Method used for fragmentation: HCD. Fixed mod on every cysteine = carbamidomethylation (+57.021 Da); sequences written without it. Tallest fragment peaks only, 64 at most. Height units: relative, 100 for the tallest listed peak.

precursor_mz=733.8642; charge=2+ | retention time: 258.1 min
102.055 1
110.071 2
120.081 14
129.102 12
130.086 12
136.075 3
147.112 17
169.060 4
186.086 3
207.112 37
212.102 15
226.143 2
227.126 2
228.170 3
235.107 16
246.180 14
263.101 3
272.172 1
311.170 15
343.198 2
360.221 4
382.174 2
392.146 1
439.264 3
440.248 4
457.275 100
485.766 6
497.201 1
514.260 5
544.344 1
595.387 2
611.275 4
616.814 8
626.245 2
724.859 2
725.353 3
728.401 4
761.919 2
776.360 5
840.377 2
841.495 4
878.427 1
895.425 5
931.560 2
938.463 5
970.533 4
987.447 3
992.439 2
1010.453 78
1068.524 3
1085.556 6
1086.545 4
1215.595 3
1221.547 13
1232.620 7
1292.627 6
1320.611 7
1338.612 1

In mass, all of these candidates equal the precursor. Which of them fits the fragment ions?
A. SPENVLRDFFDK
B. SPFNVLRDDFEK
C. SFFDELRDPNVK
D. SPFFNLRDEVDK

Selected: C, SFFDELRDPNVK. b and y ions matched to peaks: 2 for A, 2 for B, 19 for C and 2 for D.

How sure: very high, 99%
Assignments: 457.28 (y4), 1010.45 (b8), 207.11 (a2), 147.11 (y1), 235.11 (b2), 212.10 (int PN), 311.17 (int PNV), 246.18 (y2), 120.08 (imm. F), 1221.55 (b10), 130.09 (y1-NH3), 129.10 (y1-H2O), 616.81 (y10++), 1320.61 (b11), 1232.62 (y10), 485.77 (y8++), 1085.56 (y9), 1292.63 (a11), 514.26 (int DELR), 895.43 (b7), 728.40 (y6), 970.53 (y8), 440.25 (y4-NH3), 611.28 (b10++), 360.22 (y3), 725.35 (precursor-NH3++), 1215.60 (y10-NH3), 228.17 (y2-H2O), 263.10 (int FD), 439.26 (y4-H2O), 1068.52 (y9-NH3), 382.17 (b3), 343.20 (y3-NH3), 992.44 (b8-H2O), 626.25 (b5), 724.86 (precursor-H2O++), 392.15 (int FDE), 102.06 (imm. E), 497.20 (b4)